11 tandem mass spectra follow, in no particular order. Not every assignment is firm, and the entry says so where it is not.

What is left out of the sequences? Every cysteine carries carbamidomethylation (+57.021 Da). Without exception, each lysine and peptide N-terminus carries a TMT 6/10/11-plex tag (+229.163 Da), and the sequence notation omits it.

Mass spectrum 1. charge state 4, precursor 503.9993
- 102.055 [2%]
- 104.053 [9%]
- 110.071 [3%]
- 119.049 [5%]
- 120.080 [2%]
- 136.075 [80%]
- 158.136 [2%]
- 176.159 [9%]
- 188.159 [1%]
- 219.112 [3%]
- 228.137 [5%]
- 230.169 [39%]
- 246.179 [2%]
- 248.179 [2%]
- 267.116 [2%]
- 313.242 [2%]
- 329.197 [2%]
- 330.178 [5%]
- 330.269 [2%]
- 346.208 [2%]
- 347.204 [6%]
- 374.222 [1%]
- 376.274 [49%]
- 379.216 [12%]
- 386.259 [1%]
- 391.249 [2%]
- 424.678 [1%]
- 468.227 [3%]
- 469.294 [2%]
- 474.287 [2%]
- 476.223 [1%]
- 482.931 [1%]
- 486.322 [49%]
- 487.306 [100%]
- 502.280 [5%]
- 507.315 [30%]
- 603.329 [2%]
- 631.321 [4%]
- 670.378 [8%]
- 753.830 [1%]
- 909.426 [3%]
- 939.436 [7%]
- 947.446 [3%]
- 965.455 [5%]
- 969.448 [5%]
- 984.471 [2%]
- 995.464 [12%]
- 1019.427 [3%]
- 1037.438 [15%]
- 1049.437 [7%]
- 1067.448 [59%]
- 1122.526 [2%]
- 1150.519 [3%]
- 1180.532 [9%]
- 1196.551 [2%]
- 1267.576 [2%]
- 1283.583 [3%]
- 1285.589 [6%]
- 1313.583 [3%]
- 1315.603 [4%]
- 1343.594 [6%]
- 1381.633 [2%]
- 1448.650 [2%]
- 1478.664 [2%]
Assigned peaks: 376.274 (y(1) +K), 507.315 (y(2) +M), 670.378 (y(3) +Y), 1196.551 (y(7)), 1283.583 (y(8) +S), 374.222 (b(2) +SG), 502.280 (b(3) +Q), 631.321 (b(4) +E), 1067.448 (b(8)), 1180.532 (b(9) +L), 1343.594 (b(10) +Y), 1049.437 (b(8)-H2O), 474.287 (a(3)), 603.329 (a(4)), 1315.603 (a(10)), 102.055 (imm. E), 104.053 (imm. M), 136.075 (imm. Y), 230.169 (cleaved tag)
Assignment: SGQEVSPDLYYMK with a calcium ion in place of two protons (+37.947 Da) (unlocalised)
P(correct): 90%
Close rivals: none

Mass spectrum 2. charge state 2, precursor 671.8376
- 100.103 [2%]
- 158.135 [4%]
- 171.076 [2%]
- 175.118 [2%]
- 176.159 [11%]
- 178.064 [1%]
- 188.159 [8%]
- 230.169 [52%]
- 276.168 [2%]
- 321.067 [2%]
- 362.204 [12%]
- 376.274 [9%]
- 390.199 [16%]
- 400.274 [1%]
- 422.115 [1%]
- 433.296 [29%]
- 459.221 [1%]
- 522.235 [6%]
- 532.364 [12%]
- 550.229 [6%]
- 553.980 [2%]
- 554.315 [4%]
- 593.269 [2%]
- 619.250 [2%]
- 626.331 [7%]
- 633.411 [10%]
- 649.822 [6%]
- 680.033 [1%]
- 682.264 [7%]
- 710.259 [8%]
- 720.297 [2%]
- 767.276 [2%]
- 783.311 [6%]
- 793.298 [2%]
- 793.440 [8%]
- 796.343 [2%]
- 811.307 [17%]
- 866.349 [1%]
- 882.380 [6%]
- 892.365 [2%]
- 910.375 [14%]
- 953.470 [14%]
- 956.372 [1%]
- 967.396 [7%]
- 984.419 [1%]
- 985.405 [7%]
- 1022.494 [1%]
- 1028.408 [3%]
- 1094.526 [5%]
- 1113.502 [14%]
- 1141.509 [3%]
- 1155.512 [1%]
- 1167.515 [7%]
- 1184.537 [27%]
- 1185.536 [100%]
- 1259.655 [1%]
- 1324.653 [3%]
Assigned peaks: 376.274 (y(1) +K), 433.296 (y(2) +G), 532.364 (y(3) +V), 633.411 (y(4) +T), 793.440 (y(5) +C), 953.470 (y(6) +C), 390.199 (b(1) +C), 550.229 (b(2) +C), 710.259 (b(3) +C), 811.307 (b(4) +T), 910.375 (b(5) +V), 967.396 (b(6) +G), 793.298 (b(4)-H2O), 892.365 (b(5)-H2O), 362.204 (a(1)), 522.235 (a(2)), 682.264 (a(3)), 783.311 (a(4)), 882.380 (a(5)), 422.115 (CCT internal), 230.169 (cleaved tag)
Assignment: CCCTVGK
P(correct): 99%
Close rivals: none

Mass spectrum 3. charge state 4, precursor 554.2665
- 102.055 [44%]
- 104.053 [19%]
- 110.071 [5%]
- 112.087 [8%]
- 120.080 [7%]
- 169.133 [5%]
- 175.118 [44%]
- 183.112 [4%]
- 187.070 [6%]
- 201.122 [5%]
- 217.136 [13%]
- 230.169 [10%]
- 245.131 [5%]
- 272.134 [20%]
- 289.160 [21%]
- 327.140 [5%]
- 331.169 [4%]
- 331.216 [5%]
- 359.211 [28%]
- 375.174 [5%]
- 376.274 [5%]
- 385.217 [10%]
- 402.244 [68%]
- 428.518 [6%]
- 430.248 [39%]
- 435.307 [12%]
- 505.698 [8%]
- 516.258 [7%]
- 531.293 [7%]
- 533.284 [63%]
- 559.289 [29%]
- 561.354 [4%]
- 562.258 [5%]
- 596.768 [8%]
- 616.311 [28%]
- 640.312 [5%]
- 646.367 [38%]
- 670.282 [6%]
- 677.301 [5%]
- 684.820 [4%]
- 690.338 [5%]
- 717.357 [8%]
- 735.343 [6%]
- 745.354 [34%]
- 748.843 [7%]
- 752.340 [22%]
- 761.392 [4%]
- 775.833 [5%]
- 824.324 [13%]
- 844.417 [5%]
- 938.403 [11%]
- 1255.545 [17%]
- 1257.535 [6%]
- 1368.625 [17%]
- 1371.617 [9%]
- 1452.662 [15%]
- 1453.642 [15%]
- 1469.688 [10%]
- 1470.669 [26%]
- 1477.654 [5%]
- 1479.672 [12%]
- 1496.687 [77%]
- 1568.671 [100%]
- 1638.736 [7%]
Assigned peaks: -
Assignment: no confident match

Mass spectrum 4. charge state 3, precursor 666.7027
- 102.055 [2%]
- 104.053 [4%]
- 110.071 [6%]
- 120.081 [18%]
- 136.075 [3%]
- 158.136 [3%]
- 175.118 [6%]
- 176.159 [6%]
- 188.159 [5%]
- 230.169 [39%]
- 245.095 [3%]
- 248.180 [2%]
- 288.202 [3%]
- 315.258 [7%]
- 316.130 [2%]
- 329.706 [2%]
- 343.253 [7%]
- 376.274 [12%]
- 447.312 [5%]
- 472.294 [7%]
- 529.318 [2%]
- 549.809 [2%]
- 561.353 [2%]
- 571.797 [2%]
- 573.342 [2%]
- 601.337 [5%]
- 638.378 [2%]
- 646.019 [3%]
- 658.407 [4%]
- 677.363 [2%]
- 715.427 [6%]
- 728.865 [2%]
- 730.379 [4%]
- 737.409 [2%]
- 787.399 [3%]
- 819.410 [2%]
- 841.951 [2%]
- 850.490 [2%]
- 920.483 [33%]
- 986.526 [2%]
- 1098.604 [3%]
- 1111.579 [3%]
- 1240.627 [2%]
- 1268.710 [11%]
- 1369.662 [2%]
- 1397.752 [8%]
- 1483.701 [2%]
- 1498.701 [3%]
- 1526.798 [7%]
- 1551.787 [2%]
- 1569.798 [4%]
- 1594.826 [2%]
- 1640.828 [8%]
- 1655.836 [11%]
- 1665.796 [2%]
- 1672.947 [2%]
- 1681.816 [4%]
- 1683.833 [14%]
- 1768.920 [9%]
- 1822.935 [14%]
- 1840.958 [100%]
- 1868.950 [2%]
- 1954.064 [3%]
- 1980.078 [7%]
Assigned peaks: -
Assignment: no peptide assigned

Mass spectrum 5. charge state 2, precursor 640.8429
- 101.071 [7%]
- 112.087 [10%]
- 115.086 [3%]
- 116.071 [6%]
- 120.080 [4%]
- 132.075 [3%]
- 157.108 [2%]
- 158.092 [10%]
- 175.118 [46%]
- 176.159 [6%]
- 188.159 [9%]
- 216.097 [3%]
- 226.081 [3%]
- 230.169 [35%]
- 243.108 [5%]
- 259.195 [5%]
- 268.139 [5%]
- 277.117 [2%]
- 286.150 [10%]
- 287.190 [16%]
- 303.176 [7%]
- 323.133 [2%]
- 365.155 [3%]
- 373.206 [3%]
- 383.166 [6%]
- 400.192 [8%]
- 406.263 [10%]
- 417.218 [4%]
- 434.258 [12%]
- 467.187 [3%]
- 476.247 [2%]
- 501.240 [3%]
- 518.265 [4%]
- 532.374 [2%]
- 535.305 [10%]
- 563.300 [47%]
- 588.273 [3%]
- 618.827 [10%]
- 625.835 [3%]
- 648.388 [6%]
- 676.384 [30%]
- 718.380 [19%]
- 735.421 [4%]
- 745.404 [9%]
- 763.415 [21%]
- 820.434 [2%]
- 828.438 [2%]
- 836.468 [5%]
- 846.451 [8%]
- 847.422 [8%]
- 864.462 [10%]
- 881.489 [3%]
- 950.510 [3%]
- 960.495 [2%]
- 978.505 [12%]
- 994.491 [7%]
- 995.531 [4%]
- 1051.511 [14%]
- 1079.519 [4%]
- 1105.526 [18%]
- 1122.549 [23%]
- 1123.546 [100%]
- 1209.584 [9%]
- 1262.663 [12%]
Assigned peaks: 175.118 (y(1) +R), 303.176 (y(2) +Q), 417.218 (y(3) +N), 518.265 (y(4) +T), 718.380 (y(6) +LS), 847.422 (y(7) +E), 994.491 (y(8) +F), 287.190 (b(1) +G), 434.258 (b(2) +F), 563.300 (b(3) +E), 676.384 (b(4) +L), 763.415 (b(5) +S), 864.462 (b(6) +T), 978.505 (b(7) +N), 157.108 (y(1)-H2O), 158.092 (y(1)-NH3), 286.150 (y(2)-NH3), 400.192 (y(3)-NH3), 501.240 (y(4)-NH3), 588.273 (y(5)-NH3), 745.404 (b(5)-H2O), 846.451 (b(6)-H2O), 960.495 (b(7)-H2O), 259.195 (a(1)), 406.263 (a(2)), 535.305 (a(3)), 648.388 (a(4)), 735.421 (a(5)), 836.468 (a(6)), 950.510 (a(7)), 216.097 (TN internal), 243.108 (NQ internal), 277.117 (FE internal), 101.071 (imm. Q), 112.087 (imm. R-NH3), 120.080 (imm. F), 230.169 (cleaved tag)
Assignment: GFELSTNQR
P(correct): 99%
Close rivals: none

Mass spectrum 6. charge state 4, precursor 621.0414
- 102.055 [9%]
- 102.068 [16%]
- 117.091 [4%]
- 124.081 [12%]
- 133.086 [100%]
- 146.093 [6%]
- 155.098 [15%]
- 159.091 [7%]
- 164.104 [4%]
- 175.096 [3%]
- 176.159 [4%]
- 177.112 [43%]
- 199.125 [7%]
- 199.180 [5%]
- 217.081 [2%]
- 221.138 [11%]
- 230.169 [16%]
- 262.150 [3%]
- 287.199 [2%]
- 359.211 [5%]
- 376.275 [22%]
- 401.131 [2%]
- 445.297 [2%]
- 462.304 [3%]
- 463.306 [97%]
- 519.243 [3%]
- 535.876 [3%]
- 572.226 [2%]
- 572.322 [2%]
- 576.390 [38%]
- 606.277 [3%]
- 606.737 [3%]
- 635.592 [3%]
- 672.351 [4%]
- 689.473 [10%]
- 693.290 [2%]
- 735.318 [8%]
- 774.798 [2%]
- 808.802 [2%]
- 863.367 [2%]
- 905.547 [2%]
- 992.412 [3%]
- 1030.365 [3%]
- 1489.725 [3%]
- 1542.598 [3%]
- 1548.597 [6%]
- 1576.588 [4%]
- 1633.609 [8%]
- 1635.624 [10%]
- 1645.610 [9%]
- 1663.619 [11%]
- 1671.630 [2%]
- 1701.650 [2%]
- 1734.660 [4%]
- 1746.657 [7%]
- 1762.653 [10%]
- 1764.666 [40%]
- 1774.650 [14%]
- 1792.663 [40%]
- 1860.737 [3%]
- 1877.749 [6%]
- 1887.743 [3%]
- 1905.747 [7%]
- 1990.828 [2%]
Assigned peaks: 376.275 (y(1) +K), 463.306 (y(2) +S), 576.390 (y(3) +L), 689.473 (y(4) +L), 905.547 (y(6) +SE), 359.211 (b(1) +E), 519.243 (b(2) +C), 606.277 (b(3) +S), 735.318 (b(4) +E), 863.367 (b(5) +Q), 1030.365 (b(6) +E(+37.96)), 1576.588 (b(10)), 1663.619 (b(11) +S), 1792.663 (b(12) +E), 1905.747 (b(13) +L), 445.297 (y(2)-H2O), 1645.610 (b(11)-H2O), 1774.650 (b(12)-H2O), 1887.743 (b(13)-H2O), 1548.597 (a(10)), 1635.624 (a(11)), 1764.666 (a(12)), 1877.749 (a(13)), 217.081 (SE internal), 102.055 (imm. E), 159.091 (imm. W), 230.169 (cleaved tag)
Assignment: ECSEQELCSWSELLSK with a potassium ion in place of a proton (+37.956 Da); the site is not settled
P(correct): 90%
Close rivals: none

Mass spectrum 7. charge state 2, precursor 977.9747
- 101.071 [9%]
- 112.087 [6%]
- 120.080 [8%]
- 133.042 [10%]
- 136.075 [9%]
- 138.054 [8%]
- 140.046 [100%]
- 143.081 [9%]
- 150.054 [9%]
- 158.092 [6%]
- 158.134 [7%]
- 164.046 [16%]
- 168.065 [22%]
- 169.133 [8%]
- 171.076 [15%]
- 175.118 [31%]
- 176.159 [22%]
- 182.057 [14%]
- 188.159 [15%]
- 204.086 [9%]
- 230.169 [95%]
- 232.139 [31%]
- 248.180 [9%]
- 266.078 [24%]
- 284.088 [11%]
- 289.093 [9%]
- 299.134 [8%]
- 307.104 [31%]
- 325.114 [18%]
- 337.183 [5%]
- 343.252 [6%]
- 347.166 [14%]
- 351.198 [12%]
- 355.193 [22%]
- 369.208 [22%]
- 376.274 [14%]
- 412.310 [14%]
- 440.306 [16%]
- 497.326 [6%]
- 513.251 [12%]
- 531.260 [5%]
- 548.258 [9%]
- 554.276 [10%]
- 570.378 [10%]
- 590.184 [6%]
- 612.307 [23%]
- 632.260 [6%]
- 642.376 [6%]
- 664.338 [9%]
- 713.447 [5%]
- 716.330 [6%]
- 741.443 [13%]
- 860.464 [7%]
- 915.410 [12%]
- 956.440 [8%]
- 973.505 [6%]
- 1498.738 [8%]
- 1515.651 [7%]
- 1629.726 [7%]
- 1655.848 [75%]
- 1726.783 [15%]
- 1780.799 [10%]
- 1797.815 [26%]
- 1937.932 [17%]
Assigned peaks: 175.118 (y(1) +R), 548.258 (y(4) +CNV), 1515.651 (y(14)), 440.306 (b(2) +PL), 497.326 (b(3) +G), 973.505 (b(8)), 158.092 (y(1)-NH3), 412.310 (a(2)), 112.087 (imm. R-NH3), 120.080 (imm. F), 133.042 (imm. C(cam)), 230.169 (cleaved tag)
Assignment: PLGTSSNSFASECNVR
P(correct): 80%
Close rivals: other (20%)

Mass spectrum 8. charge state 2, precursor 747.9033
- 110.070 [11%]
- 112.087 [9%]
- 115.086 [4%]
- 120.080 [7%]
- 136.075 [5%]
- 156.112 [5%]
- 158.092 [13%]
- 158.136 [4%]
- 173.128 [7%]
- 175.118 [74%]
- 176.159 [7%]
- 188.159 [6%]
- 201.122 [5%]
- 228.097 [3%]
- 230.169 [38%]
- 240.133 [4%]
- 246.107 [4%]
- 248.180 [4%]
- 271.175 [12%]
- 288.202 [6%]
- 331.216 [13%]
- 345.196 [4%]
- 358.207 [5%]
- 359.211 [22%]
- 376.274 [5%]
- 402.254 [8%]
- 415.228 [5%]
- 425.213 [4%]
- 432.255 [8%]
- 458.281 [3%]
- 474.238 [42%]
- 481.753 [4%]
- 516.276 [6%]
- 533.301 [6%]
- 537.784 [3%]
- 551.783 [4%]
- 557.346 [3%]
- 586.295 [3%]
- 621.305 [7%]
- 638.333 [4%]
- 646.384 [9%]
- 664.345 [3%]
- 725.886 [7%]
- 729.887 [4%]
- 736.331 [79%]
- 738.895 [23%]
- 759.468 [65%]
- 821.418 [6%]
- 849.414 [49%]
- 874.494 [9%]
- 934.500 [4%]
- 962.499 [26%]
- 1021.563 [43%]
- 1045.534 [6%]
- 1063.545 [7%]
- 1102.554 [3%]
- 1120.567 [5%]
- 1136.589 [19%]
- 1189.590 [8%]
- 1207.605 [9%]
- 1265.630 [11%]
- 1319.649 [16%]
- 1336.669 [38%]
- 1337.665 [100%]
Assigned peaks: 175.118 (y(1) +R), 288.202 (y(2) +L), 432.255 (y(4) +GS), 533.301 (y(5) +T), 646.384 (y(6) +L), 759.468 (y(7) +L), 874.494 (y(8) +D), 1021.563 (y(9) +F), 1136.589 (y(10) +D), 359.211 (b(1) +E), 474.238 (b(2) +D), 621.305 (b(3) +F), 736.331 (b(4) +D), 849.414 (b(5) +L), 962.499 (b(6) +L), 1063.545 (b(7) +T), 1120.567 (b(8) +G), 1207.605 (b(9) +S), 158.092 (y(1)-NH3), 271.175 (y(2)-NH3), 358.207 (y(3)-NH3), 415.228 (y(4)-NH3), 516.276 (y(5)-NH3), 1045.534 (b(7)-H2O), 1102.554 (b(8)-H2O), 1189.590 (b(9)-H2O), 331.216 (a(1)), 821.418 (a(5)), 934.500 (a(6)), 738.895 (precursor-H2O²⁺), 173.128 (SL-CO internal), 201.122 (SL internal), 228.097 (TGS-H2O internal), 246.107 (TGS internal), 112.087 (imm. R-NH3), 120.080 (imm. F), 230.169 (cleaved tag)
Assignment: EDFDLLTGSLR
P(correct): 99%
Close rivals: none

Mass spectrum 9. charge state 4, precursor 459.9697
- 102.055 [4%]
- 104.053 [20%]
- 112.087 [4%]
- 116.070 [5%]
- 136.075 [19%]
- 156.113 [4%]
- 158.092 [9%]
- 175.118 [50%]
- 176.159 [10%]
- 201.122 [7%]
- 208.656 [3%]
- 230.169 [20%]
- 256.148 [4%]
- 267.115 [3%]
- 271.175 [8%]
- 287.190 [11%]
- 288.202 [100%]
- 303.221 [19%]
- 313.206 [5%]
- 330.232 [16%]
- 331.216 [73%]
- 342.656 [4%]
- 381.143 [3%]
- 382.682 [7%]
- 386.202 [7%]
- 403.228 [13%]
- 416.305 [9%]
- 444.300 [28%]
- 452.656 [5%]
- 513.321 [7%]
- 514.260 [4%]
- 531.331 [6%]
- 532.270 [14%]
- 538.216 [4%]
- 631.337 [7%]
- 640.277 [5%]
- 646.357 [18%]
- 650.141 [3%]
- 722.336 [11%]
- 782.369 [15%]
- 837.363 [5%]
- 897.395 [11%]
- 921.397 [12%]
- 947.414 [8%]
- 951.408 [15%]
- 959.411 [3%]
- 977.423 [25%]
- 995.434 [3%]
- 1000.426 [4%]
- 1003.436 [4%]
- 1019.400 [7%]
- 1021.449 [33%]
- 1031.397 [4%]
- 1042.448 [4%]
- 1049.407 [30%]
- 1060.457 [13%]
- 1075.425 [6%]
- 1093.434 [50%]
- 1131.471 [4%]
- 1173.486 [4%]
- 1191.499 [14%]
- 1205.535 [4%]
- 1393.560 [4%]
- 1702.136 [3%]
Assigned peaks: 175.118 (y(1) +R), 288.202 (y(2) +I), 403.228 (y(3) +D), 532.270 (y(4) +E), 631.337 (y(5) +V), 897.395 (y(7) +D(+37.95)I), 1060.457 (y(8) +Y), 1191.499 (y(9) +M), 1393.560 (y(11) +SD), 331.216 (b(1) +T), 444.300 (b(2) +L), 531.331 (b(3) +S), 646.357 (b(4) +D), 1093.434 (b(7) +MYD(+37.95)), 158.092 (y(1)-NH3), 271.175 (y(2)-NH3), 386.202 (y(3)-NH3), 514.260 (y(4)-H2O), 1042.448 (y(8)-H2O), 1173.486 (y(9)-H2O), 513.321 (b(3)-H2O), 1075.425 (b(7)-H2O), 303.221 (a(1)), 416.305 (a(2)), 201.122 (LS internal), 102.055 (imm. E), 104.053 (imm. M), 112.087 (imm. R-NH3), 136.075 (imm. Y), 230.169 (cleaved tag)
Assignment: TLSDMYDIVEDIR and a calcium ion in place of two protons (+37.947 Da), position not fixed by the fragments
P(correct): 90%
Close rivals: none

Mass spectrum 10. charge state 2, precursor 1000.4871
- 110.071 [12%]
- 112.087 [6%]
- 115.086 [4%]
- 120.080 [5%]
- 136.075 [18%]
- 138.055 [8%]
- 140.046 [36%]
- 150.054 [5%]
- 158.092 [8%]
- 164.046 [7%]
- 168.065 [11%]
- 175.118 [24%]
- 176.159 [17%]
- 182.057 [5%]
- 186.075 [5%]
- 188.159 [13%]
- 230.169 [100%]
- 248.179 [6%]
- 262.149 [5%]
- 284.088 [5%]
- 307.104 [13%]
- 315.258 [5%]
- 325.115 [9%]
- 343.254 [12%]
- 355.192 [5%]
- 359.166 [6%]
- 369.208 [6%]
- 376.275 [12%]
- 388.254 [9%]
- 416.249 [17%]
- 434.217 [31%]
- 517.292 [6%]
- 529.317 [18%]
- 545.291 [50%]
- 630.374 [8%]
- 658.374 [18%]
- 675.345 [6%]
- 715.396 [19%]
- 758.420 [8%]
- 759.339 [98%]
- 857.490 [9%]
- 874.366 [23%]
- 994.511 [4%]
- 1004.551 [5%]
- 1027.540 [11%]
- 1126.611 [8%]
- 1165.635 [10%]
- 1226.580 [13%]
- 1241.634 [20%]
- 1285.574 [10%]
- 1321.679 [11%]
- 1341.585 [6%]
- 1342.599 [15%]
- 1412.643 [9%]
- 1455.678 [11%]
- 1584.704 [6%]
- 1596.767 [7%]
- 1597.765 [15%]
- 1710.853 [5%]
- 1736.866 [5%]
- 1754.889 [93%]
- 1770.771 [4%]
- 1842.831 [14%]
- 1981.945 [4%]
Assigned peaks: 175.118 (y(1) +R), 262.149 (y(2) +S), 759.339 (y(6)), 874.366 (y(7) +N(+0.98)), 1285.574 (y(11)), 1342.599 (y(12) +G), 1455.678 (y(13) +L), 416.249 (b(1) +W), 545.291 (b(2) +E), 658.374 (b(3) +L), 715.396 (b(4) +G), 1027.540 (b(7) +PSQ), 1126.611 (b(8) +V), 1241.634 (b(9) +N(+0.98)), 158.092 (y(1)-NH3), 359.166 (y(3)-NH3), 388.254 (a(1)), 517.292 (a(2)), 630.374 (a(3)), 112.087 (imm. R-NH3), 136.075 (imm. Y), 230.169 (cleaved tag)
Assignment: WELGPSQVN(+0.98)GYYNSR
P(correct): 99%
Close rivals: none

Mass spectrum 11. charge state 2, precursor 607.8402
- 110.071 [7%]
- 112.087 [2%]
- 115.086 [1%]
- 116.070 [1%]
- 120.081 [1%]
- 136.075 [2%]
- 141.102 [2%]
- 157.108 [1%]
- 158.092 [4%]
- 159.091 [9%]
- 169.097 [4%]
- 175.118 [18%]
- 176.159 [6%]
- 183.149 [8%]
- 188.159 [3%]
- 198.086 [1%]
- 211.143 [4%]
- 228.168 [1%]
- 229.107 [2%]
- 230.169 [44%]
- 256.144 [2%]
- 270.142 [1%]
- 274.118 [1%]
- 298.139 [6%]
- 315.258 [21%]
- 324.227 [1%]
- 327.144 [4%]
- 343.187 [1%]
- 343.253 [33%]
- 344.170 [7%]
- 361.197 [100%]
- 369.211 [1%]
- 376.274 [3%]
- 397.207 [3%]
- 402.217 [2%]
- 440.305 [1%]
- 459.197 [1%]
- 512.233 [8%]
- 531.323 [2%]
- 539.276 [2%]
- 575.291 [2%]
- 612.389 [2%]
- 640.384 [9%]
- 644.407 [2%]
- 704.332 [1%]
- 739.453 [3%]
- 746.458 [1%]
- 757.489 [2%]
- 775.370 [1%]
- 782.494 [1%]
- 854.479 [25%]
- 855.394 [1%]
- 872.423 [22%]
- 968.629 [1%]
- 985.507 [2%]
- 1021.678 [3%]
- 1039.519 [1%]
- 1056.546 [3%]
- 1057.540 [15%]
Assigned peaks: 175.118 (y(1) +R), 361.197 (y(2) +W), 575.291 (y(4) +VD), 704.332 (y(5) +E), 775.370 (y(6) +A), 872.423 (y(7) +P), 343.253 (b(1) +L), 440.305 (b(2) +P), 640.384 (b(4) +AE), 739.453 (b(5) +V), 854.479 (b(6) +D), 157.108 (y(1)-H2O), 158.092 (y(1)-NH3), 343.187 (y(2)-H2O), 344.170 (y(2)-NH3), 459.197 (y(3)-NH3), 855.394 (y(7)-NH3), 315.258 (a(1)), 612.389 (a(4)), 141.102 (PA-CO internal), 169.097 (PA internal), 298.139 (PAE internal), 397.207 (PAEV internal), 512.233 (PAEVD internal), 112.087 (imm. R-NH3), 159.091 (imm. W), 230.169 (cleaved tag)
Assignment: LPAEVDWR
P(correct): 99%
Close rivals: none

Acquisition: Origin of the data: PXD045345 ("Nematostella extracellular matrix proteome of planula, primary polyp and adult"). The material is from Nematostella vectensis. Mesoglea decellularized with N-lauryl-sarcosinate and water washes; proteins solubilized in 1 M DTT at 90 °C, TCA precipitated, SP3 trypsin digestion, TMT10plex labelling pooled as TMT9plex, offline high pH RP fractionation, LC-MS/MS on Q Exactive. The digesting enzyme was trypsin. These spectra were measured on Q Exactive.